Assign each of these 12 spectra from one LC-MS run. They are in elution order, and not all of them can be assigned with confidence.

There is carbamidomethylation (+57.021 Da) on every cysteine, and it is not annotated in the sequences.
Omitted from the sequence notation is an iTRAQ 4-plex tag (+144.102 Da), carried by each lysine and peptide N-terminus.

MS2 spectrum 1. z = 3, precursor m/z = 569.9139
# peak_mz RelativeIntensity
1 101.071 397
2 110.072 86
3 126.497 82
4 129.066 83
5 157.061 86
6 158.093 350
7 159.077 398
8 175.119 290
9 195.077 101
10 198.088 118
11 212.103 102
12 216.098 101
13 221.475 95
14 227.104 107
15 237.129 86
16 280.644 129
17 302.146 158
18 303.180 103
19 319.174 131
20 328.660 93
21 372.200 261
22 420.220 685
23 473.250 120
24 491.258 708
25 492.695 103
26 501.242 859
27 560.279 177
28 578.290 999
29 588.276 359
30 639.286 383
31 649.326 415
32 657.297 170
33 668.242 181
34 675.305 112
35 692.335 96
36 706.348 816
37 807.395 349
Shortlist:
#1 TGS[Phospho]ESSQTGASATSGR (confidence 85%)
#2 T[Phospho]GSESSQTGASATSGR (confidence 10%)
Annotated peaks, assuming the first: imm. Q at 101.07, int(GA) at 129.07, y1-17 at 158.09, int(TG) at 159.08, y1 at 175.12, int(SQ-18) at 198.09, int(SQ) at 216.10, y5-18^2 at 237.13, y6-18^2 at 280.64, y3-17 at 302.15, b2 at 303.18, y3 at 319.17, b3-98 at 372.20, y4 at 420.22, y5-18 at 473.25, y5 at 491.26, b4-98 at 501.24, y6-18 at 560.28, y6 at 578.29, b5-98 at 588.28, y7 at 649.33, b5-18 at 668.24, b6-98 at 675.31, y8 at 706.35, y9 at 807.40

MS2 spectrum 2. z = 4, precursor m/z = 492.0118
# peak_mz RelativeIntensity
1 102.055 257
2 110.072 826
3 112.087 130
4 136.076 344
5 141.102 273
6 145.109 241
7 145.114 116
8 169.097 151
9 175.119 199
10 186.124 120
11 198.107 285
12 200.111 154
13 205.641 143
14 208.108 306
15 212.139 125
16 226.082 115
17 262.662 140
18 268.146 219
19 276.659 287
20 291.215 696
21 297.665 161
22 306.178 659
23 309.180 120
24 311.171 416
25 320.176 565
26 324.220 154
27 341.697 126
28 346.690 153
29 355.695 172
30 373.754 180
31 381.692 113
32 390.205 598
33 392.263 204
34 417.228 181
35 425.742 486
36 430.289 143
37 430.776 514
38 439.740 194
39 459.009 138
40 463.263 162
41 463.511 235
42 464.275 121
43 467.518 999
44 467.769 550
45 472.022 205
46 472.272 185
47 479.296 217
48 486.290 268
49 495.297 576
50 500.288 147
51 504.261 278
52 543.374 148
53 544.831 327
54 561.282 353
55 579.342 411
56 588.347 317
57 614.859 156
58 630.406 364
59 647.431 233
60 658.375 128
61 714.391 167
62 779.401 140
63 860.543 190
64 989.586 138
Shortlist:
#1 RHNSAS[Phospho]VENVSLRK (confidence 85%)
#2 RHNS[Phospho]ASVENVSLRK (confidence 15%)
Annotated peaks, assuming the first: imm. E at 102.06, imm. H at 110.07, imm. R-17 at 112.09, intact tag at 145.11, b3-17^2 at 268.15, b3^2 at 276.66, y1 at 291.22, b4-18^2 at 311.17, b4^2 at 320.18, y4^2 at 324.22, b5-18^2 at 346.69, b5^2 at 355.70, y5^2 at 373.75, b6-98^2 at 390.21, y2-17 at 430.29, y6^2 at 430.78, b7-98^2 at 439.74, prec-98^4 at 467.52, prec-98^4 13C at 467.77, y7-18^2 at 486.29, y7^2 at 495.30, b8-98^2 at 504.26, y3-17 at 543.37, y8^2 at 544.83, b9-98^2 at 561.28, y9-98^2 at 579.34, y10-98^2 at 614.86, y4-17 at 630.41, y4 at 647.43, y11-98^2 at 658.38, b6-98 at 779.40, y6 at 860.54, y7 at 989.59

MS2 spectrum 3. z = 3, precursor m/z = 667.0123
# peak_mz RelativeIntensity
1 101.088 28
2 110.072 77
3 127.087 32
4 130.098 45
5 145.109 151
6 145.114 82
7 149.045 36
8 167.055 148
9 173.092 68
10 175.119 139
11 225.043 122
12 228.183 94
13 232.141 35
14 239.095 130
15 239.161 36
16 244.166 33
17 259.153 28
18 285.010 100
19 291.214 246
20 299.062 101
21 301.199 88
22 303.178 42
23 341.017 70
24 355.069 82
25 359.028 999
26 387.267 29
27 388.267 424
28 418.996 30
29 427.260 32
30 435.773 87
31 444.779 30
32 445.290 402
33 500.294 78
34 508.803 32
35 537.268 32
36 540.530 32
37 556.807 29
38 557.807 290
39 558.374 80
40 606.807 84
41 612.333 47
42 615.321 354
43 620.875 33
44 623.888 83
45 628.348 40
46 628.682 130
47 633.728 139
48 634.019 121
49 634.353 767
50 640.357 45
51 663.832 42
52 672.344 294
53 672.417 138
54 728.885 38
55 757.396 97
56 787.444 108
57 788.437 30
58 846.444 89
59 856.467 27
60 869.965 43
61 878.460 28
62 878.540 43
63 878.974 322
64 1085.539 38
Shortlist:
#1 KLS[Phospho]RDEDDNLGPK (confidence 99%)
Annotated peaks: intact tag at 145.11, y1 at 291.21, y2 at 388.27, b5-98^2 at 435.77, y3 at 445.29, b6-98^2 at 500.29, b7-98^2 at 557.81, y4 at 558.37, b8-98^2 at 615.32, prec-98^3 at 634.35, b9-98^2 at 672.34, y5 at 672.42, b10-98^2 at 728.89, b11-98^2 at 757.40, y6 at 787.44

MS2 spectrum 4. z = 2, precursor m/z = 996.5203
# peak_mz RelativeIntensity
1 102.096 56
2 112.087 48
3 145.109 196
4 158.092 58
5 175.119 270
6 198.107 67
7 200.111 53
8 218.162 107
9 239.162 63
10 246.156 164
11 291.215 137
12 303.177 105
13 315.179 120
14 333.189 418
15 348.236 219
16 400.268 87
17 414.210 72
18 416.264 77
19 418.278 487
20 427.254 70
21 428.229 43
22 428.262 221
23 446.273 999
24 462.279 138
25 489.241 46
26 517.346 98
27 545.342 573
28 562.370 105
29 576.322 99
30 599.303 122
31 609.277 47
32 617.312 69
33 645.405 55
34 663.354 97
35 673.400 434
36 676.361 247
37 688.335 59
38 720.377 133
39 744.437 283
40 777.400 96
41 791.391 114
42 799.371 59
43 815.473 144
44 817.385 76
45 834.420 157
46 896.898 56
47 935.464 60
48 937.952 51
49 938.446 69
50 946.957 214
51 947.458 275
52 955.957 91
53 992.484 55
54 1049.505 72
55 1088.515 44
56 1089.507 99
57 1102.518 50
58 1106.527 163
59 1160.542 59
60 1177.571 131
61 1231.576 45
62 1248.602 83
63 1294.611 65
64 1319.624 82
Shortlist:
#1 TSIVQAAAGGGTGGGSNNGK (confidence 99%)
Annotated peaks: intact tag at 145.11, a1 at 218.16, b1 at 246.16, y1 at 291.22, b2-18 at 315.18, b2 at 333.19, y2 at 348.24, a3 at 418.28, b3-18 at 428.26, b3 at 446.27, y3 at 462.28, a4 at 517.35, b4 at 545.34, y4 at 576.32, a5 at 645.41, y5 at 663.35, b5 at 673.40, y6 at 720.38, b6 at 744.44, y7 at 777.40, b7 at 815.47, y8-17 at 817.39, y8 at 834.42, y9 at 935.46, y10 at 992.48, y11 at 1049.51, y12-18 at 1088.52, y12-17 at 1089.51, y12 at 1106.53, y13-17 at 1160.54, y13 at 1177.57, y14-17 at 1231.58, y14 at 1248.60

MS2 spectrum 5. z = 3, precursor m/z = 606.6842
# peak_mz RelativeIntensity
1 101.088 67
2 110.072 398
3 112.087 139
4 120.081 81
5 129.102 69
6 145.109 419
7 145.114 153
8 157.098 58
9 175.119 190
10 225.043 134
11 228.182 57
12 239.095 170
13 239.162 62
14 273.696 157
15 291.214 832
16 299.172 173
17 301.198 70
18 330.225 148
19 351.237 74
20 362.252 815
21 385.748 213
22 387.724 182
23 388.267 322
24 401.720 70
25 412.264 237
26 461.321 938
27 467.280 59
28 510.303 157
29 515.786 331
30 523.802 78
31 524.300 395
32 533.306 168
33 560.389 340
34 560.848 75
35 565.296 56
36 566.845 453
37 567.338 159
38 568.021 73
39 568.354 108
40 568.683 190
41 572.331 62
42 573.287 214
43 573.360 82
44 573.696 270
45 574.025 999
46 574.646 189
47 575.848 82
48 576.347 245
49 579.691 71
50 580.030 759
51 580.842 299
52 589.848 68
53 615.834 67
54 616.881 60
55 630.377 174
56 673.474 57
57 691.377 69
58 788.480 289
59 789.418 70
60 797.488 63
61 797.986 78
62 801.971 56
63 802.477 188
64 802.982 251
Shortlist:
#1 KQRS[Phospho]YNLVVAK (confidence 99%)
Annotated peaks: imm. R-17 at 112.09, intact tag at 145.11, y1 at 291.21, b3^2 at 351.24, y2 at 362.25, b4-98^2 at 385.75, y3 at 461.32, b5-98^2 at 467.28, y8-98^2 at 510.30, b6-98^2 at 524.30, y4 at 560.39, b6^2 at 573.29, prec-98^3 at 574.03, b7-98^2 at 580.84, b8-98^2 at 630.38, y5 at 673.47

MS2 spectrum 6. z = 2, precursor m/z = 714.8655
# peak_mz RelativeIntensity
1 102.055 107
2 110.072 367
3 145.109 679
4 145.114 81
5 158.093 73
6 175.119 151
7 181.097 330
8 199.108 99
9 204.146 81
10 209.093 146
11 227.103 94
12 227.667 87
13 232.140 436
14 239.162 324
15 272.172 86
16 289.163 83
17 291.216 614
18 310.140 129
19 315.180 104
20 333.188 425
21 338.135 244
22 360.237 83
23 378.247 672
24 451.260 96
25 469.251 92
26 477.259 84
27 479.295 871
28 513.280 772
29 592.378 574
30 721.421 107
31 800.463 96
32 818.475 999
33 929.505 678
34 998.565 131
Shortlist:
#1 STPT[Phospho]PELTSK (confidence 99%)
Annotated peaks: imm. E at 102.06, intact tag at 145.11, int(TP-18) at 181.10, int(TP) at 199.11, a1 at 204.15, int(PE-18) at 209.09, int(PE) at 227.10, b1 at 232.14, y1 at 291.22, b2-18 at 315.18, b2 at 333.19, y2-18 at 360.24, y2 at 378.25, y7-98^2 at 451.26, y3 at 479.30, b4-98 at 513.28, y4 at 592.38, y5 at 721.42, y6-18 at 800.46, y6 at 818.48, y8-98 at 998.57

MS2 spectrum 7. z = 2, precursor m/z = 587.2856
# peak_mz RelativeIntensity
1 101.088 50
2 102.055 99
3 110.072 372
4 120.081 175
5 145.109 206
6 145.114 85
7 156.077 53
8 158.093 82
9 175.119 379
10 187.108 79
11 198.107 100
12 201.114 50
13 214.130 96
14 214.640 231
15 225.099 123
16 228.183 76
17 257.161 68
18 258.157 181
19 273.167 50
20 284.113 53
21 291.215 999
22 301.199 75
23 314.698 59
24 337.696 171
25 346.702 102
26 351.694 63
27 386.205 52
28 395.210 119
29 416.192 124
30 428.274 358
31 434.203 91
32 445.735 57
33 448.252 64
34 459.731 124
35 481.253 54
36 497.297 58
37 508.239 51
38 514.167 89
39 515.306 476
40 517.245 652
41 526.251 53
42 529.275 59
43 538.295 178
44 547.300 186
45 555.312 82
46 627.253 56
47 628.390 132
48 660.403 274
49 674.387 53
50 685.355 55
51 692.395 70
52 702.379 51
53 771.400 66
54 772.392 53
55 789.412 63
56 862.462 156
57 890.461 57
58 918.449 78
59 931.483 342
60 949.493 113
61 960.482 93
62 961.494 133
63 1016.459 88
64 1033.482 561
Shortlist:
#1 S[Phospho]SDIVSSVR (confidence 98%)
Annotated peaks: intact tag at 145.11, y1-17 at 158.09, y1 at 175.12, y2-17 at 257.16, a1 at 284.11, b3-98 at 416.19, y4 at 448.25, b3 at 514.17, b4-98 at 529.28, prec-98^2 at 538.30, b4 at 627.25, y6 at 660.40, y8 at 862.46

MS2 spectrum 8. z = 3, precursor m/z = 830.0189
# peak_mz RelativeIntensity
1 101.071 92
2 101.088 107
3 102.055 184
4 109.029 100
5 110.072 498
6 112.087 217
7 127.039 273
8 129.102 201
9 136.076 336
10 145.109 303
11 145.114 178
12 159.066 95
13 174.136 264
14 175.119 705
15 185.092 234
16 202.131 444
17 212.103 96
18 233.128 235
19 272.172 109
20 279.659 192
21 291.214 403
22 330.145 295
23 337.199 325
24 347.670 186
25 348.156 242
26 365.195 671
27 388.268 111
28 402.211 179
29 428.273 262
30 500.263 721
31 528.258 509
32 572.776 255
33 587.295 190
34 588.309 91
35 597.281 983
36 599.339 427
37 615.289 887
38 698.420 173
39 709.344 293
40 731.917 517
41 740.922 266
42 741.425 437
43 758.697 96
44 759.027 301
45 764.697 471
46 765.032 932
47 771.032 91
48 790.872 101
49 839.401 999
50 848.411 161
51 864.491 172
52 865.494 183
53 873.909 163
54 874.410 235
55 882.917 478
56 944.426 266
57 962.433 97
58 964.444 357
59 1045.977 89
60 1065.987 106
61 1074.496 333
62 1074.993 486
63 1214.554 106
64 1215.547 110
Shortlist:
#1 GYYSPYSVSGSGSTAGS[Phospho]RT[Phospho]GSR (confidence 10%)
#2 GYYSPYSVSGSGSTAGS[Phospho]RTGS[Phospho]R (confidence 10%)
#3 GYYSPYSVS[Phospho]GSGSTAGSRTGS[Phospho]R (confidence 5%)
#4 GYYSPYSVSGSGS[Phospho]TAGSRTGS[Phospho]R (confidence 5%)
Annotated peaks, assuming the first: imm. R-17 at 112.09, imm. Y at 136.08, intact tag at 145.11, a1 at 174.14, y1 at 175.12, b1 at 202.13, y5-98^2 at 279.66, int(YSP-18) at 330.15, a2 at 337.20, int(YSP) at 348.16, b2 at 365.20, y4-98 at 402.21, a3 at 500.26, b3 at 528.26, a4 at 587.30, b4-18 at 597.28, b4 at 615.29, b7-18 at 944.43, b7 at 962.43

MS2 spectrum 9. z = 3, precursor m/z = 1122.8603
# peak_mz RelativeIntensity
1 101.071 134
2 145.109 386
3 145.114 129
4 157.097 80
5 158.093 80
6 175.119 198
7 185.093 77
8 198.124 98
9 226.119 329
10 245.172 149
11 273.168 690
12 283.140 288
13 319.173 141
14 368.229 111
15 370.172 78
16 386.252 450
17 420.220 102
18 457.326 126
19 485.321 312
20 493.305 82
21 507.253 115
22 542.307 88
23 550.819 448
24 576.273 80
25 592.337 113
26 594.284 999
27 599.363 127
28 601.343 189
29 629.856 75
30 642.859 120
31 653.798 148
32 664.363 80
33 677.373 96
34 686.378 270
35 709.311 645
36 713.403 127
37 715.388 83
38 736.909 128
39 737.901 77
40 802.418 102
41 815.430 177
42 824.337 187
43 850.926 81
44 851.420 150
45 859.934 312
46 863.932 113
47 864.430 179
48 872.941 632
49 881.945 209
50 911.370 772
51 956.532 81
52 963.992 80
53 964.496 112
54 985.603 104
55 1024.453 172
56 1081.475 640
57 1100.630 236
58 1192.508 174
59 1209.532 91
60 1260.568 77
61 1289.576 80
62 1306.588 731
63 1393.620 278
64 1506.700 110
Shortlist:
#1 QLVNNKDTT[Phospho]SFEDISPQGISDDSSTGSR (confidence 45%)
#2 QLVNNKDT[Phospho]TSFEDISPQGISDDSSTGSR (confidence 35%)
#3 QLVNNKDTTS[Phospho]FEDISPQGISDDSSTGSR (confidence 20%)
Annotated peaks, assuming the first: imm. Q at 101.07, intact tag at 145.11, int(SP-28) at 157.10, y1-17 at 158.09, y1 at 175.12, int(SP) at 185.09, int(PQ-28) at 198.12, int(PQ) at 226.12, a1 at 245.17, b1 at 273.17, int(PQG) at 283.14, y3 at 319.17, int(SPQG) at 370.17, b2 at 386.25, y4 at 420.22, a3 at 457.33, b3 at 485.32, b6^2 at 493.31, y5 at 507.25, b7-17^2 at 542.31, b7^2 at 550.82, y6-18 at 576.27, b8-18^2 at 592.34, y6 at 594.28, b4 at 599.36, b8^2 at 601.34, b9-98^2 at 642.86, y13^2 at 653.80, b10-98^2 at 686.38, y7 at 709.31, b5 at 713.40, y8 at 824.34, b13-98^2 at 881.95, y9 at 911.37, b6 at 985.60, y10 at 1024.45, y11 at 1081.48, b7 at 1100.63, y12-17 at 1192.51, y12 at 1209.53, y13 at 1306.59, y14 at 1393.62, y15 at 1506.70

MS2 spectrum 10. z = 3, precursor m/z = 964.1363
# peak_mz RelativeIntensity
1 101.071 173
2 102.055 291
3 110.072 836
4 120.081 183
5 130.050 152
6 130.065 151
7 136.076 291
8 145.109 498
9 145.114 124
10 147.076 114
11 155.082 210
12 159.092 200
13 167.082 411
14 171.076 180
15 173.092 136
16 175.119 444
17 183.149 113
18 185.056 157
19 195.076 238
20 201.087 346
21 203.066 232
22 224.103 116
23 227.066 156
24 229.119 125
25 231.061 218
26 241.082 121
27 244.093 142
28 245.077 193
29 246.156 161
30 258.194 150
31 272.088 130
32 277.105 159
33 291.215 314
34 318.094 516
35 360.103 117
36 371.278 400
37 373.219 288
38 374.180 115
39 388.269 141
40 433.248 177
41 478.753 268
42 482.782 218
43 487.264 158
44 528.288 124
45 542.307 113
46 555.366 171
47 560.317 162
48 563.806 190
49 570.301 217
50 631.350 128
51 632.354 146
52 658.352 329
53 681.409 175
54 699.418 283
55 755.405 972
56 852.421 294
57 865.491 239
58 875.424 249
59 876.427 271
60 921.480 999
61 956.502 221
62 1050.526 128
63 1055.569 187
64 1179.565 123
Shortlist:
#1 LLPSSGPCVAEVSTAEEPS[Phospho]PPSTPTR (confidence 90%)
Annotated peaks: imm. E at 102.06, intact tag at 145.11, y1 at 175.12, b1 at 258.19, b2 at 371.28, y3 at 373.22, b4 at 555.37, y6 at 658.35, b6-18 at 681.41, b6 at 699.42, y7 at 755.41, y9-98 at 921.48, b8 at 956.50, y10-98 at 1050.53, b9 at 1055.57, y11-98 at 1179.57

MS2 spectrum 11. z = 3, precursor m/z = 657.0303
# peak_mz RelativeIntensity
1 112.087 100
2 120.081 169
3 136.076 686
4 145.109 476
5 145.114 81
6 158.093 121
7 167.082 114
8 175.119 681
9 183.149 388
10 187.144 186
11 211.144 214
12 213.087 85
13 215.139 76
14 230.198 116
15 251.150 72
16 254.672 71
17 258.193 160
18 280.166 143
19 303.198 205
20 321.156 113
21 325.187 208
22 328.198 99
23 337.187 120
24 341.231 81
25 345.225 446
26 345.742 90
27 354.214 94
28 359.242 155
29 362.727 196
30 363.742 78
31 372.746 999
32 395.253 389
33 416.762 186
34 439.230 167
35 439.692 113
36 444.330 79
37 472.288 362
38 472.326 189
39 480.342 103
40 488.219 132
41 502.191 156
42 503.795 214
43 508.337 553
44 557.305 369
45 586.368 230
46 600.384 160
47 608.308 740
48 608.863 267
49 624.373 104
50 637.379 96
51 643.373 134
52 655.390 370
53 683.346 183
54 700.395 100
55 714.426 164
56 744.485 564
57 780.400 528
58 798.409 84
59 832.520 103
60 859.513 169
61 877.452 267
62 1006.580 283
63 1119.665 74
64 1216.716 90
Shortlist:
#1 LTLNS[Phospho]PIFDKPLSR (confidence 99%)
Annotated peaks: imm. R-17 at 112.09, imm. F at 120.08, intact tag at 145.11, y1-17 at 158.09, y1 at 175.12, int(PI-28) at 183.15, int(TL-28) at 187.14, int(PI) at 211.14, int(TL) at 215.14, a1 at 230.20, b1 at 258.19, b2-18 at 341.23, b2 at 359.24, y5-18^2 at 363.74, y5^2 at 372.75, a3 at 444.33, y4 at 472.29, b3 at 472.33, y7^2 at 503.80, b4 at 586.37, y9^2 at 608.86, prec-98^3 at 624.37, y10-98^2 at 643.37, b5-98 at 655.39, y11-98^2 at 700.40, y5 at 744.49, y6 at 859.51, y7 at 1006.58, y8 at 1119.67, y9 at 1216.72

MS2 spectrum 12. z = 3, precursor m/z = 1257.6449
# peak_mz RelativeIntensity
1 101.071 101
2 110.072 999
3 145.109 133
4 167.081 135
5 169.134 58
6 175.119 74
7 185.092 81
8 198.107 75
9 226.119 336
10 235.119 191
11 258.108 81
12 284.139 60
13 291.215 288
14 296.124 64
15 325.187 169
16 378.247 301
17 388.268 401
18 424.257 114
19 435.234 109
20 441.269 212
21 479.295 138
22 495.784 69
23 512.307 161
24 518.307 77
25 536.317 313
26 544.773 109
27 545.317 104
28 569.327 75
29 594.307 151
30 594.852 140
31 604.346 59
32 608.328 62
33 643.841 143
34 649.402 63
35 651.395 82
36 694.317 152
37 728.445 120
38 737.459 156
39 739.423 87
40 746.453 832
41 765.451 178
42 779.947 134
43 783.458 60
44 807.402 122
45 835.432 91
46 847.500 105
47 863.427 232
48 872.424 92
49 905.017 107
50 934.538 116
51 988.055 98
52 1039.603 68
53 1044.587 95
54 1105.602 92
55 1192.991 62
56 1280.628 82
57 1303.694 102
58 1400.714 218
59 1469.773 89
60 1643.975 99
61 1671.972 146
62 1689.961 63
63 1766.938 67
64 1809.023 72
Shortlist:
#1 RAS[Phospho]AGPVPGAVVIAEGLHPSLPS[Phospho]PTGNSTPLGTSK (confidence 85%)
#2 RAS[Phospho]AGPVPGAVVIAEGLHPS[Phospho]LPSPTGNSTPLGTSK (confidence 15%)
Annotated peaks, assuming the first: imm. H at 110.07, intact tag at 145.11, int(PS-18) at 167.08, int(PS) at 185.09, int(AGP) at 226.12, int(HP) at 235.12, int(AEG) at 258.11, y1 at 291.22, int(AGPV) at 325.19, y2 at 378.25, y7^2 at 424.26, int(LHPS) at 435.23, b3-98 at 441.27, y3 at 479.30, b10-98^2 at 495.78, b4-98 at 512.31, y4-18 at 518.31, y4 at 536.32, b10^2 at 544.77, b11-98^2 at 545.32, b5-98 at 569.33, b11^2 at 594.31, b12-98^2 at 594.85, b12^2 at 643.84, y5 at 649.40, b13-98^2 at 651.40, y6-18 at 728.45, y6 at 746.45, b7-98 at 765.45, b16-98^2 at 779.95, a7 at 835.43, y7 at 847.50, b7 at 863.43, b18-98^2 at 905.02, y8 at 934.54, y10 at 1105.60, y12 at 1303.69, y14-98 at 1469.77, b17-98 at 1671.97, y17-98 at 1766.94, b18-98 at 1809.02

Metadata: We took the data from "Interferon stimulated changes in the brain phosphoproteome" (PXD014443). Biological source: Mus musculus. Urea/thiourea lysis, reduction/alkylation, trypsin digestion, 4-plex iTRAQ labelling, phosphopeptide enrichment into single, multi and non-phosphorylated pools, offline HILIC fractionation (10 fractions), DDA on Q Exactive Plus. Conditions of this sample: material: primary astrocytes; extract: singly phosphorylated peptides; fraction: 2. enzyme=trypsin.